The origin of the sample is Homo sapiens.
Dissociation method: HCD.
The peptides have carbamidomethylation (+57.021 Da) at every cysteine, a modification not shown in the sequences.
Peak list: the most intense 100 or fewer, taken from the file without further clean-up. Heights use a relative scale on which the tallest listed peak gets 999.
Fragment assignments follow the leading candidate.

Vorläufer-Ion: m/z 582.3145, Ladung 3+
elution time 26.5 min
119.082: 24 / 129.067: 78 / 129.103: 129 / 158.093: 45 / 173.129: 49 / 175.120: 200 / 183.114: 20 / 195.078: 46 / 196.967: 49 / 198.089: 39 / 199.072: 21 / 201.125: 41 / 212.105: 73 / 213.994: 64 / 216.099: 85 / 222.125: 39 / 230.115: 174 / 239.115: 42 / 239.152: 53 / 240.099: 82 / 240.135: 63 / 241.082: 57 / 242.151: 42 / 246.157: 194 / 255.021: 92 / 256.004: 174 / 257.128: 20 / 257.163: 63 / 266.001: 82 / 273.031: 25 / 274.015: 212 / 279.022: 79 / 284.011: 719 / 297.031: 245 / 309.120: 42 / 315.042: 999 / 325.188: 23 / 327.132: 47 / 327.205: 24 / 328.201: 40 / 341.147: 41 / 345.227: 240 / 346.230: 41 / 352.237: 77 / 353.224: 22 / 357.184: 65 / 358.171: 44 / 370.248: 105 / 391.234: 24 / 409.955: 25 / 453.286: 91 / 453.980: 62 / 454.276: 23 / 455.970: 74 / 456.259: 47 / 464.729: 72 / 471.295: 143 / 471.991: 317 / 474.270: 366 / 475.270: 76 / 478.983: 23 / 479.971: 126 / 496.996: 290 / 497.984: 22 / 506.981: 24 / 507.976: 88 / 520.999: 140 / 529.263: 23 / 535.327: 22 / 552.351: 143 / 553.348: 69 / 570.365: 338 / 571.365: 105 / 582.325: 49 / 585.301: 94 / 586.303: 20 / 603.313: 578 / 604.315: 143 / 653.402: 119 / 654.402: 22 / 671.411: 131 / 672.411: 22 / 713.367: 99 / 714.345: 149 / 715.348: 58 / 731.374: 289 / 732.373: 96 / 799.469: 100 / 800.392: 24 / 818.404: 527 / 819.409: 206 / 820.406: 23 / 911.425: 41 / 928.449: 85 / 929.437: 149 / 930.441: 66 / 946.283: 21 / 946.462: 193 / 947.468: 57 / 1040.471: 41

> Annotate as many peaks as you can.
- 175.120: y1 +R
- 246.157: y2 +A
- 345.227: y3 +V
- 474.270: y4 +E
- 603.313: y5 +E
- 731.374: y6 +Q
- 818.404: y7 +S
- 946.462: y8 +Q
- 257.163: b2 +KQ
- 370.248: b3 +L
- 471.295: b4 +T
- 570.365: b5 +V
- 671.411: b6 +T
- 799.469: b7 +Q
- 158.093: y1-NH3
- 328.201: y3-NH3
- 456.259: y4-H2O
- 585.301: y5-H2O
- 713.367: y6-H2O
- 714.345: y6-NH3
- 357.184: y6-H2O 2+
- 800.392: y7-H2O
- 928.449: y8-H2O
- 929.437: y8-NH3
- 464.729: y8-H2O 2+
- 239.152: b2-H2O
- 240.135: b2-NH3
- 352.237: b3-H2O
- 353.224: b3-NH3
- 453.286: b4-H2O
- 552.351: b5-H2O
- 653.402: b6-H2O
- 327.205: b6-H2O 2+
- 391.234: b7-H2O 2+
- 173.129: TV-CO internal
- 183.114: TV-H2O internal
- 198.089: QS-H2O internal
- 201.125: TV internal
- 212.105: TQ-H2O internal
- 216.099: QS internal
- 230.115: TQ internal
- 242.151: QL internal
- 257.128: QQ internal
- 346.230: y3 iso1
- 475.270: y4 iso1
- 571.365: b5 iso1
- 586.303: y5-H2O iso1
- 604.315: y5 iso1
- 654.402: b6-H2O iso1
- 672.411: b6 iso1
- 715.348: y6-NH3 iso1
- 732.373: y6 iso1
- 819.409: y7 iso1
- 820.406: y7 iso2
- 930.441: y8-NH3 iso1
- 947.468: y8 iso1

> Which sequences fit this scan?
KQLTVTQQSQEEVAR
Est. probability: 0.99

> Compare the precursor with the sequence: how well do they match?
theoretical_mz=582.3111; error=+5.8 ppm.

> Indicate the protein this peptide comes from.
Huntingtin-interacting protein 1-related protein (HIP1R, O75146), residues 473 to 487.